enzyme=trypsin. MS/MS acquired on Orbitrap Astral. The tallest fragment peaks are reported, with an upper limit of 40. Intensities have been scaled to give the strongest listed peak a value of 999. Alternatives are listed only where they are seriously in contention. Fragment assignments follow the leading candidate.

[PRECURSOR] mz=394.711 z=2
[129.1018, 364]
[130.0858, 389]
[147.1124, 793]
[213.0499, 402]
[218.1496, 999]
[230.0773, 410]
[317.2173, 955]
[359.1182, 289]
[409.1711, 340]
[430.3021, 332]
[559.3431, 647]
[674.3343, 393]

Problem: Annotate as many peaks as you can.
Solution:
- y1, 147.1124
- y2, 218.1496
- y3, 317.2173
- y4, 430.3021
- y5, 559.3431
- b2, 230.0773
- b3, 359.1182
- y1-H2O, 129.1018
- y1-NH3, 130.0858
- b2-NH3, 213.0499

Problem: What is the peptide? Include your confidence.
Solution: {"DNEIVAK": 0.99}

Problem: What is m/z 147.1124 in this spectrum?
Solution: m/z 147.1124 is due to y1, that is, the last residue (K), charge 1+.

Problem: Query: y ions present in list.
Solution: y1, y2, y3, y4 and y5.

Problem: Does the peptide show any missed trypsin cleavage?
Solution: There are none.